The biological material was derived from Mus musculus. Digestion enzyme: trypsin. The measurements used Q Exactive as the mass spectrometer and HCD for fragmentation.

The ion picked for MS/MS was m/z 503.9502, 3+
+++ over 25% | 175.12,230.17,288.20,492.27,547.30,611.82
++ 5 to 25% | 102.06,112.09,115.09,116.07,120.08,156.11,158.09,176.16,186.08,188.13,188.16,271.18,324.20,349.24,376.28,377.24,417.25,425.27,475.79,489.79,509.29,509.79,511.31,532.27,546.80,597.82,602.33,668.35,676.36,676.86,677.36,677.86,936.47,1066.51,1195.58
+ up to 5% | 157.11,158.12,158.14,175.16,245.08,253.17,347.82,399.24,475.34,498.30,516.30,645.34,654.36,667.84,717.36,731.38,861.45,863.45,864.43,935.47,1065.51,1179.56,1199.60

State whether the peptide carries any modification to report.
Yes, the peptide carries a TMT 6/10/11-plex tag on the N-terminus and a TMT 6/10/11-plex tag on K3.

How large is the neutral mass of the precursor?
The calculation (m/z − 1.00728) × 3 returns 1508.829 Da.

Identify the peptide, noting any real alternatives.
(tmt)-FDK(tmt)EDEIR (near certain)

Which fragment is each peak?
[(102.06, "Imm-E"), (112.09, "Imm-R-NH3"), (120.08, "Imm-F"), (157.11, "y1-H2O"), (158.09, "y1-NH3"), (175.12, "y1"), (230.17, "cleaved tag"), (245.08, "internal ED"), (271.18, "y2-NH3"), (288.20, "y2"), (349.24, "a1"), (377.24, "b1"), (399.24, "y3-H2O"), (417.25, "y3"), (425.27, "b3^2+"), (489.79, "b4^2+"), (492.27, "b2"), (509.79, "y6^2+"), (532.27, "y4"), (547.30, "b5^2+"), (602.33, "internal DK(tmt)E"), (611.82, "b6^2+"), (717.36, "internal DK(tmt)ED"), (731.38, "internal K(tmt)EDE")]

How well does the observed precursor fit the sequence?
Theory gives m/z 503.9486; the error is then +3.1 ppm.

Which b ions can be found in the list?
b1, b2, b3, b4, b5 and b6.